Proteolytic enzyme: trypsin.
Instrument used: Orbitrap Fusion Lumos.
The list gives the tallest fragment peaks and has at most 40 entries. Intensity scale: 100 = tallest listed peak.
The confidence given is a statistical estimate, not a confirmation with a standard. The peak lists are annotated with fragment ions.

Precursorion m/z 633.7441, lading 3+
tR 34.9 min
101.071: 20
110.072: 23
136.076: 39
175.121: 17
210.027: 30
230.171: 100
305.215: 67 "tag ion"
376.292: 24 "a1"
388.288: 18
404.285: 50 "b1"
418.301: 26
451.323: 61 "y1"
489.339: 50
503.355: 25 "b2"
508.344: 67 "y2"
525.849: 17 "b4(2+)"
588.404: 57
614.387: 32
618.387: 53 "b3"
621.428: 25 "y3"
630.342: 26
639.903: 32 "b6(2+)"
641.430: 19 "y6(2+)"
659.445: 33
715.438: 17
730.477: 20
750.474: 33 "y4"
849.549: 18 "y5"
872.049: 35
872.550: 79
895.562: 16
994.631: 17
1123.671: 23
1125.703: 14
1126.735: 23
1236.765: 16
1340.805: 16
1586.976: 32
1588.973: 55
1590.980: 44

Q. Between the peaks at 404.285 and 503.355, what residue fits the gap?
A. The gap comes to 99.070. The residue that fits is valine (V), residue mass 99.068.

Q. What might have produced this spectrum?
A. [TMTpro]-VVDK[TMTpro]VEIGK[TMTpro]
Probability correct: 0.99

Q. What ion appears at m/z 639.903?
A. You are looking at b6(2+) at m/z 639.903, which corresponds to the first 6 residues (VVDKVE), charge 2+.

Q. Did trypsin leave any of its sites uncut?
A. 1 missed, following K4.

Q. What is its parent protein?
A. Nuclear pore membrane glycoprotein 210 (Nup210, Q9QY81), residues 985 to 993.

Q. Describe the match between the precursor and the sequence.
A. Calculation gives m/z 633.7414, hence an error of +4.3 ppm.